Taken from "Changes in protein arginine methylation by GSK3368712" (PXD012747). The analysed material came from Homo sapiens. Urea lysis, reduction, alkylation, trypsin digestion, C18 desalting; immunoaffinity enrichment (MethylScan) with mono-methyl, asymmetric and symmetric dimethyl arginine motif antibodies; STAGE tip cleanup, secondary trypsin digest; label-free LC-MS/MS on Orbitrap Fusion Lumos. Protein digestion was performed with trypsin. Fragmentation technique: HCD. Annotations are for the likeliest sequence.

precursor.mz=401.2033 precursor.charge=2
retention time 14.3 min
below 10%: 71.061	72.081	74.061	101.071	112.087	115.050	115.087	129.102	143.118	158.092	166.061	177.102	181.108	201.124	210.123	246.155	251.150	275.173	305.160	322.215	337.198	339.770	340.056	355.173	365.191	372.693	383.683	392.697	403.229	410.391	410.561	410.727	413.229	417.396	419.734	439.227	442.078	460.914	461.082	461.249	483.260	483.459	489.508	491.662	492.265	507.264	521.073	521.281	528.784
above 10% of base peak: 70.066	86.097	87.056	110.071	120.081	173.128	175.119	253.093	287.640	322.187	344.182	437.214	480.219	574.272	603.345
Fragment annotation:
86.097	imm(L/I)
87.056	a2
110.071	imm(H)
112.087	imm(R-NH3)
115.050	b2
120.081	imm(F)
158.092	y1-NH3
175.119	y1
210.123	b3-H2O
251.150	LH internal
253.093	HD internal
287.640	y4^2
305.160	y2-NH3
322.187	y2
337.198	a4
344.182	y5^2
365.191	b4
372.693	y6^2
437.214	y3
480.219	b5
574.272	y4
Likeliest peptide: GGLHDFR
How sure: 99%
Alternatives: none close
Mods: none | Formula: C35H52N12O10 | Calculated monoisotopic mass: 800.3929 Da | Mass error: -1.1 ppm | Explained intensity: 69% | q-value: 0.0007 | Protein match: Splicing factor, proline- and glutamine-rich (SFPQ, P23246) | Protein positions: 26-32 | Species: Homo sapiens